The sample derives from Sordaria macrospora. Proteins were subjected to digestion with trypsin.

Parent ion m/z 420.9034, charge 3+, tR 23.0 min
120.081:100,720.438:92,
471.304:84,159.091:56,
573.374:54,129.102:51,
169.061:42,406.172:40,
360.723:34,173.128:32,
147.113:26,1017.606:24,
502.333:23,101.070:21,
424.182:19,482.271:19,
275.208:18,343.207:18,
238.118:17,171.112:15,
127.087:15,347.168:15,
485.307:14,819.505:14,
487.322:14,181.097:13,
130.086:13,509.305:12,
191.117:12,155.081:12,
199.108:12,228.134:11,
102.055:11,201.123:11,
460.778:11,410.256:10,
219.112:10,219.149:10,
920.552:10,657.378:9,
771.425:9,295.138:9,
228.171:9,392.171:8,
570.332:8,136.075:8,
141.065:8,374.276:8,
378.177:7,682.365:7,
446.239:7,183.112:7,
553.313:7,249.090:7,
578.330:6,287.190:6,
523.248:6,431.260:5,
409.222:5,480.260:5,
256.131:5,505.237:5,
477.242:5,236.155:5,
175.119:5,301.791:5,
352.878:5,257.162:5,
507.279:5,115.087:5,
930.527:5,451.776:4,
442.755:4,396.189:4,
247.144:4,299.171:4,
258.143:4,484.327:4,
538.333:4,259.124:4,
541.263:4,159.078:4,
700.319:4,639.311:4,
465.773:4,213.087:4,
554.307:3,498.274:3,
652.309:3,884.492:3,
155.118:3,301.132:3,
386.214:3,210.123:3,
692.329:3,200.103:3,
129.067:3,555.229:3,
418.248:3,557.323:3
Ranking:
1) EGGPTVFAQVKK, probability 0.99
Modifications: none | Mass error: +0.8 ppm | Explained intensity: 63% | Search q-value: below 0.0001 | Protein's organism: Sordaria macrospora
Annotated peaks:
- 120.08: immonium F
- 720.44: y(6)
- 573.37: y(5)
- 129.10: y(1)-H2O
- 169.06: b(2)-H2O
- 360.72: y(6)++
- 173.13: internal TV-CO
- 147.11: y(1)
- 1017.61: y(9)
- 502.33: y(4)
- 101.07: immonium Q
- 424.18: b(5)-H2O
- 275.21: y(2)
- 171.11: internal PT-CO
- 127.09: internal GP-CO
- 347.17: internal FAQ
- 485.31: y(4)-NH3
- 819.51: y(7)
- 181.10: internal PT-H2O
- 130.09: y(1)-NH3
- 509.31: y(9)++
- 191.12: internal FA-CO
- 155.08: internal GP
- 199.11: internal PT
- 228.13: internal QV
- 102.06: a(1)
- 201.12: internal TV
- 460.78: y(8)++
- 410.26: y(7)++
- 219.11: internal FA
- 219.15: internal VF-CO
- 920.55: y(8)
- 228.17: internal VK
- 374.28: y(3)
- 446.24: internal VFAQ
- 183.11: internal TV-H2O
- 287.19: y(5)++
- 523.25: b(6)-H2O
- 451.78: y(8)-H2O++
- 247.14: internal VF
- 299.17: internal AQV
- 541.26: b(6)
- 159.08: a(2)
- 200.10: internal AQ
- 557.32: y(11)-H2O++